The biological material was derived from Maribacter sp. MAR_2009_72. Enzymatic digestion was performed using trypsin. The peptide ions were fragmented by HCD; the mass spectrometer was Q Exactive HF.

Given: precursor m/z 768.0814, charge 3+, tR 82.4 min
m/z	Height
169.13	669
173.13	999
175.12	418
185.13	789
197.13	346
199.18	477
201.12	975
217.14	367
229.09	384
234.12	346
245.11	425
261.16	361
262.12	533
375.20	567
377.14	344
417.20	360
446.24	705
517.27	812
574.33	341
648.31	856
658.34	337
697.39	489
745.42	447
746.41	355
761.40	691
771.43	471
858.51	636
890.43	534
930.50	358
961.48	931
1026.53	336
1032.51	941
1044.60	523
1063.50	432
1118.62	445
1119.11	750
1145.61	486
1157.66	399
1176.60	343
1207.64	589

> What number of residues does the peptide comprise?
It has 23 residues.

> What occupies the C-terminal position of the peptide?
Lysine, written K.

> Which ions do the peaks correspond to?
{"261.16": "y2 +NK", "375.20": "y3 +N", "446.24": "y4 +A", "517.27": "y5 +A", "648.31": "y6 +M", "761.40": "y7 +L", "890.43": "y8 +E", "961.48": "y9 +A", "1032.51": "y10 +A", "1145.61": "y11 +I", "201.12": "b2 +SL", "417.20": "b4 +SE", "658.34": "b7 +IAG", "771.43": "b8 +I", "1157.66": "b12", "1026.53": "b11-H2O", "173.13": "a2", "185.13": "internal IA", "229.09": "internal NN"}

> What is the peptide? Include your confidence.
SLSEIAGISSVLIAAELMAANNK
Est. probability: 99%

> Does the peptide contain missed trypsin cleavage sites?
No site was missed.